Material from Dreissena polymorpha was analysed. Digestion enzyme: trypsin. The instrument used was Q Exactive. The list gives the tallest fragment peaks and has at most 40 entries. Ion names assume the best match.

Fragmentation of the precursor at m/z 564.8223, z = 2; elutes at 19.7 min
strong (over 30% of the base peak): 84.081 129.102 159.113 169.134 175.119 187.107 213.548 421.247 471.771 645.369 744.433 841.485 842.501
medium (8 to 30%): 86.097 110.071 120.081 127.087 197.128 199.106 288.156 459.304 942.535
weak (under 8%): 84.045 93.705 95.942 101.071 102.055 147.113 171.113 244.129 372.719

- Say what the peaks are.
  84.045 [imm(E-18)] | 84.081 [imm(K-17)] | 102.055 [imm(E)] | 159.113 [a2] | 169.134 [PV-28 internal] | 171.113 [TP-28 internal] | 175.119 [y1] | 187.107 [b2] | 197.128 [PV internal] | 199.106 [TP internal] | 288.156 [b3] | 372.719 [y7^2] | 421.247 [y8^2] | 459.304 [y4] | 471.771 [y9^2] | 645.369 [y6] | 744.433 [y7] | 841.485 [y8] | 942.535 [y9]

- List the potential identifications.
  - SVTPVGEGKVR (very high)

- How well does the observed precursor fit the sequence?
  The calculated value is m/z 564.8222, and the resulting error is +0.2 ppm.

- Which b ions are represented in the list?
  b2 and b3.

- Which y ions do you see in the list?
  y1, y4, y6, y7, y8 and y9.